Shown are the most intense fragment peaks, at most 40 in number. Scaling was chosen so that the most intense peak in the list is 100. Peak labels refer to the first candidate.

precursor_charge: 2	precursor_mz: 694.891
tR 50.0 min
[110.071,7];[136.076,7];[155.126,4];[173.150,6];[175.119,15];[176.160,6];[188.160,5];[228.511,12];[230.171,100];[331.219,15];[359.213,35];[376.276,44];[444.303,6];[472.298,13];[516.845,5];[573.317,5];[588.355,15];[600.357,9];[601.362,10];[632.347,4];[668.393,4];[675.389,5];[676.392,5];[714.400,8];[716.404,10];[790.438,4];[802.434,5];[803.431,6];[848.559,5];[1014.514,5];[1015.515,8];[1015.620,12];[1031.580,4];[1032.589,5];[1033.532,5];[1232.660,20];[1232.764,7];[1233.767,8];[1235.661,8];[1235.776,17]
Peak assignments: 376.28 y1 +K[+229.1629] | 588.36 y3 +PD | 675.39 y4 +S | 359.21 b1 +[+229.1629]-E | 472.30 b2 +I | 600.36 b3 +Q | 714.40 b4 +N | 331.22 a1 | 444.30 a2 | 230.17 whole tag
First choice: [+229.1629]-EIQNSPDK[+229.1629] 99%
Calculated monoisotopic mass: 1387.7713 Da
Share of listed intensity explained: 52%
Bond coverage: 6 of 7
Observed mass: 1387.767 Da
Peptide ends: one end was not made by the enzyme
Residues whose order the peaks leave open: P6-D7

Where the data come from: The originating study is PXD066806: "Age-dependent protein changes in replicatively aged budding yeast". The sample derives from Saccharomyces cerevisiae. Sample details: strain: BY4743 (diploid); material: isolated nuclei. Proteolysis: trypsin. Note that the instrument was Q Exactive.